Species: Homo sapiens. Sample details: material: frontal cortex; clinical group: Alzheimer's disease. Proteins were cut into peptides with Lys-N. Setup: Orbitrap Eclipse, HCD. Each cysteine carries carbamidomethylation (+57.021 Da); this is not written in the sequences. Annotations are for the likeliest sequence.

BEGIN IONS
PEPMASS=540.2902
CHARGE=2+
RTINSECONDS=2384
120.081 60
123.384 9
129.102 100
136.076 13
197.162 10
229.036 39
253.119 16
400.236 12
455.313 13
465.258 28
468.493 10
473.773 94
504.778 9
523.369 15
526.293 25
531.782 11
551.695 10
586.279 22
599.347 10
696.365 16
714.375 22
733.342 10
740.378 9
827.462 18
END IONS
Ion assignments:
- 253.119: y2 +FS
- 599.347: b5
- 714.375: b6 +D
- 827.462: b7 +L
- 696.365: b6-18
- 531.782: precursor-17^2+
- 120.081: imm(F)
Proposed peptides: {"KLDNKDLFS": "90%"}
Calculated mass: 1078.5659 Da
Precursor mass error: -0.0 ppm
Intensity explained: 26%
Backbone bonds with an ion: 3 of 8
Protein: Copine-6 (CPNE6, O95741)
Residues: 162-170
Protein's organism: Homo sapiens
Measured neutral mass: 1078.566 Da